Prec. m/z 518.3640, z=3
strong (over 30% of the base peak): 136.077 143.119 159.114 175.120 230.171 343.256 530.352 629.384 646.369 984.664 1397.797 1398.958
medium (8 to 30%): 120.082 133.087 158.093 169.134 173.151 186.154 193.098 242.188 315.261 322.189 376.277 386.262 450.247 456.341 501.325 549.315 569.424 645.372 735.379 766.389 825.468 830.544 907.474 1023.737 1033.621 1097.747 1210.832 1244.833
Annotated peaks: 376.277 -> y1; 530.352 -> y3; 984.664 -> y5; 1097.747 -> y6; 1210.832 -> y7; 343.256 -> b1; 456.341 -> b2; 569.424 -> b3; 1023.737 -> b5; 315.261 -> a1; 230.171 -> whole tag
Hits: {"(+229.16)-IILPK(+229.16)PGK(+229.16)": 0.99}
Mods: a TMT 6/10/11-plex tag on the N-terminus, a TMT 6/10/11-plex tag on K5 and a TMT 6/10/11-plex tag on K8
Formula: C66[13C]12H136N13[15N]3O15
Intensity explained: 37%
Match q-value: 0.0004
Measured neutral mass: 1552.070 Da
Residues the ladder does not order: P4-K5, P6-G7

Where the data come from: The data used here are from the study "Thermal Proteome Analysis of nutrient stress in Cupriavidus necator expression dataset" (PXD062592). The biological source of the sample is Cupriavidus necator H16. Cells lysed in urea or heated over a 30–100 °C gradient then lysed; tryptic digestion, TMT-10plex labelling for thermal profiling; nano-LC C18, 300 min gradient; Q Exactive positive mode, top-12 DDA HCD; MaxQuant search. Sample details: strain: H16; material: cells. The protein sample was treated with trypsin for digestion. The mass spectrometer used for acquisition was Q Exactive. Where isotope peaks gave a fragment's charge, it was converted to its singly charged m/z.